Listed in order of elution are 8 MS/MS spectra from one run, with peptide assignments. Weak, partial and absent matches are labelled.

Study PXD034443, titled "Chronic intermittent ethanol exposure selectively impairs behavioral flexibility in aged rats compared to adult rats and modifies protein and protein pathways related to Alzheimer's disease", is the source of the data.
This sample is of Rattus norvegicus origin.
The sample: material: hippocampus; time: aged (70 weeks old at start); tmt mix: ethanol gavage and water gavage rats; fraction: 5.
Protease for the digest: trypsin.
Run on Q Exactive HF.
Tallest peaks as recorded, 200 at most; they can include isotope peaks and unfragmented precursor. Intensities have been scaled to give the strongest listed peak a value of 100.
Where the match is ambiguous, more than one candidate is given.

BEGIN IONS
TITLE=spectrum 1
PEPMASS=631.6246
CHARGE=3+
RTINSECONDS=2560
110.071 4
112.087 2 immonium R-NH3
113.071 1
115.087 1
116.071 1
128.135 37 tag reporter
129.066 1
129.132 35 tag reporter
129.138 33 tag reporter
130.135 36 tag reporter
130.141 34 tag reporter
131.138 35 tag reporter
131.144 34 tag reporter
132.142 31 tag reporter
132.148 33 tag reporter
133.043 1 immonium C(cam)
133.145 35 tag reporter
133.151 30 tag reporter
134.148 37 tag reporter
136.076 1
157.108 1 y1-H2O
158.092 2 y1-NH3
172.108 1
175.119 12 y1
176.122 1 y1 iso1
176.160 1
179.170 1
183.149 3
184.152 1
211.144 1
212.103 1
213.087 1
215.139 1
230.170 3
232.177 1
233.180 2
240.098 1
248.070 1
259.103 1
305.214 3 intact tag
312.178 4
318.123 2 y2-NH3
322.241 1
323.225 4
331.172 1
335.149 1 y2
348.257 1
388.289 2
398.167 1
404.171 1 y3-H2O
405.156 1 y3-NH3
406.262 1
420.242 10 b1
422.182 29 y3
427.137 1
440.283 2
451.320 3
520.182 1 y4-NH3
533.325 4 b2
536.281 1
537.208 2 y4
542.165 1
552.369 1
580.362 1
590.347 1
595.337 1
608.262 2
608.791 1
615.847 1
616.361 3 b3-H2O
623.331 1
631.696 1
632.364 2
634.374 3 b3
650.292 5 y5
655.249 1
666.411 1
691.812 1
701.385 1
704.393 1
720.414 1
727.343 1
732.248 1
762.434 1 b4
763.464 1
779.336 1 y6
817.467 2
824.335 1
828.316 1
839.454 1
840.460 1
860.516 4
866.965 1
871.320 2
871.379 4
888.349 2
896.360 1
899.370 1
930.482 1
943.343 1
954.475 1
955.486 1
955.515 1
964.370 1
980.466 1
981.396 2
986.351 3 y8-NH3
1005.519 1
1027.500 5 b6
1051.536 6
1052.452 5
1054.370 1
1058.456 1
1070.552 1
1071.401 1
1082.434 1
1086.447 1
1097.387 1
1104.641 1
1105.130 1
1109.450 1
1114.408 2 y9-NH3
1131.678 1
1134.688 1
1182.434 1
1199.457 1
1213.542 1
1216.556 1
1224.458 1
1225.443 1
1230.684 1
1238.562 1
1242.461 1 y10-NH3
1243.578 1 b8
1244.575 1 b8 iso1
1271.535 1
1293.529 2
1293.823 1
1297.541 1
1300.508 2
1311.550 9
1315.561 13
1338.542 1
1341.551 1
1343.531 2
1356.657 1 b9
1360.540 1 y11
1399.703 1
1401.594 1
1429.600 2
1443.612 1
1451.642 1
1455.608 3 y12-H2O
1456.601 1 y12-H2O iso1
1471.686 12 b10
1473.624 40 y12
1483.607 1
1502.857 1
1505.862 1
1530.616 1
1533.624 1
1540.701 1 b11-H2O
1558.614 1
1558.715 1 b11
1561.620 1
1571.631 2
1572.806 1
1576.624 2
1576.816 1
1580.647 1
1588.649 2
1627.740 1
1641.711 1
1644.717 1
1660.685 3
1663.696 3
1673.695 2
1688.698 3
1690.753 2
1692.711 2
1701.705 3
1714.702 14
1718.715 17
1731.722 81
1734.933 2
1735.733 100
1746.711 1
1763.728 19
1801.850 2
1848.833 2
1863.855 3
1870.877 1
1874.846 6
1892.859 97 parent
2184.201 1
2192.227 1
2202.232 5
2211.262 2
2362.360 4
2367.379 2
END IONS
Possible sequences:
1. (tmtpro)-DLTQQDSELDSC(cam)R + a sodium ion in place of a proton (+21.982 Da) (site open), probability 0.90
From protein: Centrosomal protein 170B (Cep170b, D4A1G8) | Species: Rattus norvegicus

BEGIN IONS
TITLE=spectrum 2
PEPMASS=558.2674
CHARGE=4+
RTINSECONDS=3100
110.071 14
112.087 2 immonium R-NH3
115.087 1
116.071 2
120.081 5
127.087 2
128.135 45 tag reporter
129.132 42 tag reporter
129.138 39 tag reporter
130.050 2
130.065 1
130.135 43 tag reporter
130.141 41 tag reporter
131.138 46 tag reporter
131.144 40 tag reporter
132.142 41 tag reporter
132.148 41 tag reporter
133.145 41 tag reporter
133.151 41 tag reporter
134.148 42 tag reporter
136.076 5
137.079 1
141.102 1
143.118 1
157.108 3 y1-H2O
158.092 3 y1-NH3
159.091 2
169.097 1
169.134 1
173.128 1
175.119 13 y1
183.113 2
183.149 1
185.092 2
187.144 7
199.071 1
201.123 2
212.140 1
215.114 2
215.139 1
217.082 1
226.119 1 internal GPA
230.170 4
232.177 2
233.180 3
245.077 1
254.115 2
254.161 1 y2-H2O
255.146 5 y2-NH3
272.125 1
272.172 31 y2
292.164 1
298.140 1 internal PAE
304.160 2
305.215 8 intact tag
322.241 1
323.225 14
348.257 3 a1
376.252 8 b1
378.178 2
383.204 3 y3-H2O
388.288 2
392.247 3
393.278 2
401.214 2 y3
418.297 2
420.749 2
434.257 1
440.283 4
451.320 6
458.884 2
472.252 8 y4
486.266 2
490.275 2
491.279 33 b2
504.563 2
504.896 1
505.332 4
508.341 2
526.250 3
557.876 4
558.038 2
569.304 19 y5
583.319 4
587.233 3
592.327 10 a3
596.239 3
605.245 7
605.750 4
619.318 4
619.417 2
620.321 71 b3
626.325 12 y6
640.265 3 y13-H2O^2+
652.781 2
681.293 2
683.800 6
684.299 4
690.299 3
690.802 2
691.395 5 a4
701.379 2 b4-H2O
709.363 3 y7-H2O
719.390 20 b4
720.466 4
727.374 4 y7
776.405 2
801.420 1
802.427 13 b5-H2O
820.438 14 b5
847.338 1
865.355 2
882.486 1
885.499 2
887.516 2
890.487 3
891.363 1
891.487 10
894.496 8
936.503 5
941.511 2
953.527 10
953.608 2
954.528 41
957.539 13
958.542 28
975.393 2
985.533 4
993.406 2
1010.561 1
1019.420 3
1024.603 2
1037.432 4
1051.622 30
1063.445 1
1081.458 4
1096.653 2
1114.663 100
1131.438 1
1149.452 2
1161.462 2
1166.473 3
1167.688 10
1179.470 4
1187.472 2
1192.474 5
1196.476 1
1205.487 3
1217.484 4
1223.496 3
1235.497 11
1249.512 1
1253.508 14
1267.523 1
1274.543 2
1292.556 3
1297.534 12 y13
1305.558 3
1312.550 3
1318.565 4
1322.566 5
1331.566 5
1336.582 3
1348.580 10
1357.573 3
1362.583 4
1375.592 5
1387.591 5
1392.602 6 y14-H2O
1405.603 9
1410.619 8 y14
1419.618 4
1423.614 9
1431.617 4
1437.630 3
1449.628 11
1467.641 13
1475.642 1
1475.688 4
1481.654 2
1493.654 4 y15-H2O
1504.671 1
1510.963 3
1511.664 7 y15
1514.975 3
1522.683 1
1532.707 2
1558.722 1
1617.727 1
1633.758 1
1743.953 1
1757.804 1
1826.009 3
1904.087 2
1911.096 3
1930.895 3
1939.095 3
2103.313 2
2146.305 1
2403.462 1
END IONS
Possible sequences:
1. (tmtpro)-ADEVTLSEAGSTTGPAEPR with a calcium ion in place of two protons (+37.947 Da) (unlocalised), probability 0.90
From protein: Paralemmin-1 (Palm, Q920Q0) | Species: Rattus norvegicus

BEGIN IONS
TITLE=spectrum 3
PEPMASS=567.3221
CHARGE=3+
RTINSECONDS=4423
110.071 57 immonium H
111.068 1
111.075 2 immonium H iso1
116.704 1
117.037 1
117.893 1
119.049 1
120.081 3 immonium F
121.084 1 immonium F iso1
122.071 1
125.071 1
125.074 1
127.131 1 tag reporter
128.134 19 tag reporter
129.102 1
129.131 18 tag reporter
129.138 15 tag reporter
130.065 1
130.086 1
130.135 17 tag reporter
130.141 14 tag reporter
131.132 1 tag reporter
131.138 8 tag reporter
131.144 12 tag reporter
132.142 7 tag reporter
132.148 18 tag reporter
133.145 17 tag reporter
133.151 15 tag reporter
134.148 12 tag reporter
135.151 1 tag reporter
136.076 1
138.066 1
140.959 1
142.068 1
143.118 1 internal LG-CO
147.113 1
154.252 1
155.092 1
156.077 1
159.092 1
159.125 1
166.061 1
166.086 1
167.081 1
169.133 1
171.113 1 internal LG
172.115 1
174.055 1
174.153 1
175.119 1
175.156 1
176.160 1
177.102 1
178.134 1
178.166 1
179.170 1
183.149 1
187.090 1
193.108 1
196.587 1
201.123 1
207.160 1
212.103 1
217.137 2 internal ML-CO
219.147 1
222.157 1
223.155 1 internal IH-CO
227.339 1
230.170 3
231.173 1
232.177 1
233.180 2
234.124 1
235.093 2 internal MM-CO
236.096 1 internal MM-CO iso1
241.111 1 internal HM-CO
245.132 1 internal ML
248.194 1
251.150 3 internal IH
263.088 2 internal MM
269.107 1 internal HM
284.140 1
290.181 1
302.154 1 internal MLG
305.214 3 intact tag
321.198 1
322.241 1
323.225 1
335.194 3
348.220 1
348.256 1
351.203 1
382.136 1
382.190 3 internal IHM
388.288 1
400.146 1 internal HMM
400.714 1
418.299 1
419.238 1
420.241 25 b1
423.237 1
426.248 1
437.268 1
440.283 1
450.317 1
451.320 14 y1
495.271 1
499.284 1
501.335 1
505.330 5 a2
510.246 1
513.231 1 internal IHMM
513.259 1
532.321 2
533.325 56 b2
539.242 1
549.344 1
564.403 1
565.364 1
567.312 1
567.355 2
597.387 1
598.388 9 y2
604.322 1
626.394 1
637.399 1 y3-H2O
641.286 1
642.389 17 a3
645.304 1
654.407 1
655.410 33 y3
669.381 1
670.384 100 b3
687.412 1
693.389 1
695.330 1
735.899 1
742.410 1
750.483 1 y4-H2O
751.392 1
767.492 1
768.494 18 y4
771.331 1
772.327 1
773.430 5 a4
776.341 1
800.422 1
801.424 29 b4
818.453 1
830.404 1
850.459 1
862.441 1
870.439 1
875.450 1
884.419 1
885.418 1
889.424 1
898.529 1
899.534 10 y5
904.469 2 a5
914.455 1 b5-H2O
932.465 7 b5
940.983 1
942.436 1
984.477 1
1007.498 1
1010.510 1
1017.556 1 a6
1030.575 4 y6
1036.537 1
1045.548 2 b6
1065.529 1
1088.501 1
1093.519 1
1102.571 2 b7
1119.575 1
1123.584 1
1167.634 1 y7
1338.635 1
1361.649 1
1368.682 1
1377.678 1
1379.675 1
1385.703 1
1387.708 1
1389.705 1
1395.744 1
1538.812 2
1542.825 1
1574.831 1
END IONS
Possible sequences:
1. (tmtpro)-DIHMMLGFK(tmtpro), probability 0.99
Modifications: a TMTpro tag on the N-terminus and a TMTpro tag on K9 | Theoretical neutral mass: 1698.9446 Da | From protein: Sodium-dependent proline transporter (Slc6a7, P28573) | Species: Rattus norvegicus

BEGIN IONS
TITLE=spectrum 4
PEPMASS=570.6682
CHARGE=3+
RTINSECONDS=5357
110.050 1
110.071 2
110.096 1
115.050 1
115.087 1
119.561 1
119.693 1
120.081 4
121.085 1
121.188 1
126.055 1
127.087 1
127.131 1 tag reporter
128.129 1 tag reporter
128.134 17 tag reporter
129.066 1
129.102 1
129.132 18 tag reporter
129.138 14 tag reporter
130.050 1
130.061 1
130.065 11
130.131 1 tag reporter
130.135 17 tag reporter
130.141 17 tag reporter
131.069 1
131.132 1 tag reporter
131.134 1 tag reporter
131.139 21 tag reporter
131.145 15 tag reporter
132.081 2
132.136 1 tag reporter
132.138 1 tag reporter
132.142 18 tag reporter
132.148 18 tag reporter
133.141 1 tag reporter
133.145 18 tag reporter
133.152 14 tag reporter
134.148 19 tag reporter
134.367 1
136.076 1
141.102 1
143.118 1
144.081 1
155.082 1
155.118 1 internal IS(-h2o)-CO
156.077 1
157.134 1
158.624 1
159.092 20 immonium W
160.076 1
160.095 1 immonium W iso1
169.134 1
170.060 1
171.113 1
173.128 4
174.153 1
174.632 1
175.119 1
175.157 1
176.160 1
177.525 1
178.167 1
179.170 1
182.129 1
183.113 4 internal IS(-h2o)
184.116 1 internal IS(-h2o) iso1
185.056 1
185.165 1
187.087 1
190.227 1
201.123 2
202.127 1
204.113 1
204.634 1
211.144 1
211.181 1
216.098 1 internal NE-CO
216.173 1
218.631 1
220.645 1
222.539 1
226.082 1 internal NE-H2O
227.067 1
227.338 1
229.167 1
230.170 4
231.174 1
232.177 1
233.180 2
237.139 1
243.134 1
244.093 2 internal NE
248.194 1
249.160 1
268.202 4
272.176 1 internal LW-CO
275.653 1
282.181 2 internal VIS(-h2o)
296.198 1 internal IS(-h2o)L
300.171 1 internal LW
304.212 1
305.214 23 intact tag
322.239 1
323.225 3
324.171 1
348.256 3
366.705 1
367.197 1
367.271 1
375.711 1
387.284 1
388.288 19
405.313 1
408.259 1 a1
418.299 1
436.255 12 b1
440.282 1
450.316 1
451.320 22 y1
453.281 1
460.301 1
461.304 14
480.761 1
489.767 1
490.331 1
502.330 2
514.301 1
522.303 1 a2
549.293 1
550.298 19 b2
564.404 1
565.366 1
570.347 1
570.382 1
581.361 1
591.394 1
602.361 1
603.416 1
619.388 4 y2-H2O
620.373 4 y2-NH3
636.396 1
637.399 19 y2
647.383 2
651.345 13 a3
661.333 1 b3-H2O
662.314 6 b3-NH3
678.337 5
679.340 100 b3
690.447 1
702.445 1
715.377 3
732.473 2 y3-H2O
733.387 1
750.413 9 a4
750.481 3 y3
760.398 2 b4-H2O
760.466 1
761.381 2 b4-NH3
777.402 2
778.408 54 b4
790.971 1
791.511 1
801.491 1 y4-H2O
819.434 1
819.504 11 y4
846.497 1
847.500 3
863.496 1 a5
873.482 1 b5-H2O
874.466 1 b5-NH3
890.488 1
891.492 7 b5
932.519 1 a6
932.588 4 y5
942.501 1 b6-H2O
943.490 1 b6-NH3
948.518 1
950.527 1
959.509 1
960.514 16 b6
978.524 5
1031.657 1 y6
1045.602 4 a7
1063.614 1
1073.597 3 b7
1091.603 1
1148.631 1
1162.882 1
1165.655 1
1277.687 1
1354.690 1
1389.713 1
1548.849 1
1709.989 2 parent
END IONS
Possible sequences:
1. (tmtpro)-MNEVIS(-h2o)LWK(tmtpro), probability 0.80

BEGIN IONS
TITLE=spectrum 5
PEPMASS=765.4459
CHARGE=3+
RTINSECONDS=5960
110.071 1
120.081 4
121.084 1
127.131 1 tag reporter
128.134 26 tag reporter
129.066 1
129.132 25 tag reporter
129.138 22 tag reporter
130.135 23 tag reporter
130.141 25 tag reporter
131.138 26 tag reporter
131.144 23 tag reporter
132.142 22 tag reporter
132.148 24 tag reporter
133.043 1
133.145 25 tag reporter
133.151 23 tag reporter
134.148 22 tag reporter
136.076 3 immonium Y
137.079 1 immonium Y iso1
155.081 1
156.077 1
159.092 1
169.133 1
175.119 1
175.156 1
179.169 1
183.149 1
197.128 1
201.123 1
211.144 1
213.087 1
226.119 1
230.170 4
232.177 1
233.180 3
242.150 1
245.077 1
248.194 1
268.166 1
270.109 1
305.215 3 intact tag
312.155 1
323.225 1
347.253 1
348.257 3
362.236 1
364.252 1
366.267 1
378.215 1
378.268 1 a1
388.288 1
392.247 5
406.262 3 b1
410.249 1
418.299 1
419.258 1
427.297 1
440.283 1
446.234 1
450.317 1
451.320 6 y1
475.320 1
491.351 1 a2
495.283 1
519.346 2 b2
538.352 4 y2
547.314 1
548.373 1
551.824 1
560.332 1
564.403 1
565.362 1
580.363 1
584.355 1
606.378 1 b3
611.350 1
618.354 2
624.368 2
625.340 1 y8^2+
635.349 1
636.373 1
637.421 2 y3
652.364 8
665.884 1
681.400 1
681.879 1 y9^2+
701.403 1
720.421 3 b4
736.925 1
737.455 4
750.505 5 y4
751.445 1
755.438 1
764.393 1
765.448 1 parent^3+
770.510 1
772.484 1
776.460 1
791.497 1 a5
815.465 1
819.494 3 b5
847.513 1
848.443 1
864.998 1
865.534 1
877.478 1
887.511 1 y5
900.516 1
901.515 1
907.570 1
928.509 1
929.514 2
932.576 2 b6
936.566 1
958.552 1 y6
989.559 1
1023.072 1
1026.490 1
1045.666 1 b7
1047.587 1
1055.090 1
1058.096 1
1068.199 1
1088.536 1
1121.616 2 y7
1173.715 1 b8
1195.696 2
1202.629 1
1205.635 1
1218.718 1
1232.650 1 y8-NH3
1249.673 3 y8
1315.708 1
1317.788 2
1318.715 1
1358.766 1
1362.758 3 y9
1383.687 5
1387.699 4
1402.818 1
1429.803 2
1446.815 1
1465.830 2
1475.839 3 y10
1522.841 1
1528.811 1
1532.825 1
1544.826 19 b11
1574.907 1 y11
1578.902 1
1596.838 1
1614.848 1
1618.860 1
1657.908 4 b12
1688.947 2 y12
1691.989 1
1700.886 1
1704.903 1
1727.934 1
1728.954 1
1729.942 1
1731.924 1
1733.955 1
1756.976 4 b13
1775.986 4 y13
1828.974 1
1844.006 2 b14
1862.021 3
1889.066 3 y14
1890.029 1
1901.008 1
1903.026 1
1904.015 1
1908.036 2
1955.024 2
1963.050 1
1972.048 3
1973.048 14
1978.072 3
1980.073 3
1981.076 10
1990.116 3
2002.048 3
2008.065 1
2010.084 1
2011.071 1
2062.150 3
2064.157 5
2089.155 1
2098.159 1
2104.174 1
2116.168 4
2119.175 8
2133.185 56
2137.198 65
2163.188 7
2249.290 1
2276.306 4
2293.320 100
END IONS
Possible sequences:
1. (tmtpro)-TISNVLLQYADIVSK(tmtpro), carrying a sodium ion in place of a proton (+21.982 Da) at an undetermined site, probability 0.90
From protein: Protein unc-13 homolog A (Unc13a, Q62768) | Species: Rattus norvegicus

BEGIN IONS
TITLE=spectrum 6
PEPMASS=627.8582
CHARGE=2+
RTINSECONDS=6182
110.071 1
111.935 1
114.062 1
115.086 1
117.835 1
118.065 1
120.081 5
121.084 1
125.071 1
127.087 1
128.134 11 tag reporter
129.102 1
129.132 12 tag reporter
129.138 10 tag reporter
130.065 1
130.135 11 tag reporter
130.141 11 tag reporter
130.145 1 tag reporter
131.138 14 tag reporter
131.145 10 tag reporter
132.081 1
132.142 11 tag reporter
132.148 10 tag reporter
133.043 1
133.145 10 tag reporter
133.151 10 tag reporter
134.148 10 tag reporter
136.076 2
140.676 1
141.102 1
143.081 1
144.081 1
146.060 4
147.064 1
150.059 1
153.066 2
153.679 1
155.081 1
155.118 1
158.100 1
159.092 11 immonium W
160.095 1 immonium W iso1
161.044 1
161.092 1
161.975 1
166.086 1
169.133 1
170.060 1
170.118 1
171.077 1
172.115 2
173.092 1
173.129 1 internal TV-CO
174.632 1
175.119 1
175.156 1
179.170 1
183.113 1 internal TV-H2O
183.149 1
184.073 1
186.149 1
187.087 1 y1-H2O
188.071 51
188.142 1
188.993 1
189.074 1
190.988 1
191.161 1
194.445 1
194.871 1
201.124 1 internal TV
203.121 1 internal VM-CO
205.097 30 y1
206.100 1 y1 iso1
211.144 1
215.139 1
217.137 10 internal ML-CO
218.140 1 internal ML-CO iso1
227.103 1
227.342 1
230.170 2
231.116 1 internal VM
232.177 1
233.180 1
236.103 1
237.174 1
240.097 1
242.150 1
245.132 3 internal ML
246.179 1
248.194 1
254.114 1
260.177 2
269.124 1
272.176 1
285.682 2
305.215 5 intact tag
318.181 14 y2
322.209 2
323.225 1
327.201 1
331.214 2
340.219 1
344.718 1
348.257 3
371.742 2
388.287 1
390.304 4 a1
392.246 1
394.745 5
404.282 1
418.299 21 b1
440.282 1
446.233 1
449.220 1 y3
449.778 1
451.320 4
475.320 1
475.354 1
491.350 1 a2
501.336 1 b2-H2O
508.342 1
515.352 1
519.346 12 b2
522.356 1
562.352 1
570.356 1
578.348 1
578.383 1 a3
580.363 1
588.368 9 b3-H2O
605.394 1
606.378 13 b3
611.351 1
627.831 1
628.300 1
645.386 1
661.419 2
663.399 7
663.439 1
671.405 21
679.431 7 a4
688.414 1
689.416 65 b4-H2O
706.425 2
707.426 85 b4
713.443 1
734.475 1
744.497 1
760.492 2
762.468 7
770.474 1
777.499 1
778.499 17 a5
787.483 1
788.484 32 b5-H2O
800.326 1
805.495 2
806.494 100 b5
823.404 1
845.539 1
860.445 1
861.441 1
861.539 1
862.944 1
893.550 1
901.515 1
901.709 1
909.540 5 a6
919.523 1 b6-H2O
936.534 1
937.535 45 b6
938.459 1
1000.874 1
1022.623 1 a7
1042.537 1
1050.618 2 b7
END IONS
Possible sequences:
1. (tmtpro)-LTSTVMLW, probability 0.99
Modifications: a TMTpro tag on the N-terminus | Theoretical neutral mass: 1253.7014 Da | From protein: F-actin-capping protein subunit beta (Capzb, Q5XI32) | Species: Rattus norvegicus

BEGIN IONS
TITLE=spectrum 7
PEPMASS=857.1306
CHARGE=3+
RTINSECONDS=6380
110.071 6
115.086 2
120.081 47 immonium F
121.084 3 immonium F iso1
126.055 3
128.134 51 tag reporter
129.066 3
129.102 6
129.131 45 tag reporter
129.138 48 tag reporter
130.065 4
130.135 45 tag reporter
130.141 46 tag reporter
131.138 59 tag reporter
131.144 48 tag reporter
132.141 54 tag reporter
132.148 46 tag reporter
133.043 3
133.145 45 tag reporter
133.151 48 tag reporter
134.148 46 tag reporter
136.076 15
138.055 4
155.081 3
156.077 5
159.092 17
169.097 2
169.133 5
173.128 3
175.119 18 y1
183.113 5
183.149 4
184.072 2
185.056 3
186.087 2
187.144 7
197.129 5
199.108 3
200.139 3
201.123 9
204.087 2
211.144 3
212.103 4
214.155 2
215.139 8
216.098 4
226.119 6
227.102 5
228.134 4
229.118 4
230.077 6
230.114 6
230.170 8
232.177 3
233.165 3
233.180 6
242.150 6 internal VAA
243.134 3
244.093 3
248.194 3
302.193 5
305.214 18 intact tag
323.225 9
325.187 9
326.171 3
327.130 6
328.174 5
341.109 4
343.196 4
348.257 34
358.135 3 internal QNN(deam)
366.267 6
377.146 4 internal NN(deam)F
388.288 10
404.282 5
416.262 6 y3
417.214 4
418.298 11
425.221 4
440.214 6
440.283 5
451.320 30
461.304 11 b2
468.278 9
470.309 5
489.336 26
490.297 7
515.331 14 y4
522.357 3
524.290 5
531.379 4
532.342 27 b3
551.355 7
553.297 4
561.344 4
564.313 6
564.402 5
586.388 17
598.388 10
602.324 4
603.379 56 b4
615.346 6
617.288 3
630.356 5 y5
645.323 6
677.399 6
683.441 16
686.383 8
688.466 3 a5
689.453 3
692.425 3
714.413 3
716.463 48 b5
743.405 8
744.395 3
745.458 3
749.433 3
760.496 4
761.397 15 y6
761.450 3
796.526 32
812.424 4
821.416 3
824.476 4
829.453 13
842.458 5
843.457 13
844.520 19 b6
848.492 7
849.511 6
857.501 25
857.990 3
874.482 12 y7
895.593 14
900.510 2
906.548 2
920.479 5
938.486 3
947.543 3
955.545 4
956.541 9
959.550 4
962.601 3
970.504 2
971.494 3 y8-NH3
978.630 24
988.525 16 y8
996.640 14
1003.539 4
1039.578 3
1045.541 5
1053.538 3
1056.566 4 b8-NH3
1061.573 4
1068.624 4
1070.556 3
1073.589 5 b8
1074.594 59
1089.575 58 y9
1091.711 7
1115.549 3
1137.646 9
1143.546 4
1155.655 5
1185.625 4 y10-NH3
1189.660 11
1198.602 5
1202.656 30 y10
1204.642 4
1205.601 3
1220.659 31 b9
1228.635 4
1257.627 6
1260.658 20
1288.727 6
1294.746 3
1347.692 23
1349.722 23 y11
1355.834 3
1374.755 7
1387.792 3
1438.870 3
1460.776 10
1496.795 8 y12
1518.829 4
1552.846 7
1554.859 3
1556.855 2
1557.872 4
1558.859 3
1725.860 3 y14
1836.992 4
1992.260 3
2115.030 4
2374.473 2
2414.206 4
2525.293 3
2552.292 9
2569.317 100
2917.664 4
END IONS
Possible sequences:
1. (tmtpro)-GVAALQNN(deam)FFITNLMDVLQR, probability 0.60
2. (tmtpro)-GVAALQN(deam)NFFITNLMDVLQR, probability 0.35
Positional isomers that this scan does not fully resolve.
From protein: Tripartite motif-containing protein 2 (Trim2, D3ZQG6) | Species: Rattus norvegicus

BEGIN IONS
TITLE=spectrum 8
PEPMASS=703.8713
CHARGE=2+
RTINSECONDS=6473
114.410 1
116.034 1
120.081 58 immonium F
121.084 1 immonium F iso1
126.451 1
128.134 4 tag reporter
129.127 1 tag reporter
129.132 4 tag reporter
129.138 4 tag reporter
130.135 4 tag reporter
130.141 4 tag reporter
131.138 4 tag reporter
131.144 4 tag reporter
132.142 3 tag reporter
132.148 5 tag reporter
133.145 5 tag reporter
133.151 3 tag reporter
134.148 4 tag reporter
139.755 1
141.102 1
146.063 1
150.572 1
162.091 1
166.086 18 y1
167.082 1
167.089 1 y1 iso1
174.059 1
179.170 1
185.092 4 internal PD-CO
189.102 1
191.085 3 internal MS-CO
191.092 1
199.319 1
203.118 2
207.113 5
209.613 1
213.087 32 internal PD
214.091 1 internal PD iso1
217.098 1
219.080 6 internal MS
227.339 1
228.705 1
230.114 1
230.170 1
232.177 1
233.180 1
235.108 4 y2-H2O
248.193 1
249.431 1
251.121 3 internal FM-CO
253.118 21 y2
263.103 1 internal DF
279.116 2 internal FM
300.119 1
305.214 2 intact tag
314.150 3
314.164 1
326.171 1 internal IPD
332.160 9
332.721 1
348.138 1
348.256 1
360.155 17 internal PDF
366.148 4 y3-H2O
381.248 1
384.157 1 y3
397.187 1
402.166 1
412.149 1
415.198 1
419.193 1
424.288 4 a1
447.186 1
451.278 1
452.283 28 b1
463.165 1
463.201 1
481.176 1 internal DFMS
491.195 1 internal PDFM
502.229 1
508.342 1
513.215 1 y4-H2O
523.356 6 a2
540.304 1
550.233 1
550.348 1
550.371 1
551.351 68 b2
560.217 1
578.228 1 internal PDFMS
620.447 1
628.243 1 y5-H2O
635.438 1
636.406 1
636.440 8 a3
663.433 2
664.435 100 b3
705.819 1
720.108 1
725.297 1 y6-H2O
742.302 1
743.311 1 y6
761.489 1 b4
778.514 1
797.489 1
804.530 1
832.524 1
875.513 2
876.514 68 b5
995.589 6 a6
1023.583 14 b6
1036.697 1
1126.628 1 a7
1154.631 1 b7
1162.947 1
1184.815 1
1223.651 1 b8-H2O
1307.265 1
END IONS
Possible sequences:
1. (tmtpro)-FVIPDFMSF, probability 0.99
Modifications: a TMTpro tag on the N-terminus | Theoretical neutral mass: 1405.7277 Da | From protein: Glutaminase kidney isoform, mitochondrial (Gls, P13264) | Species: Rattus norvegicus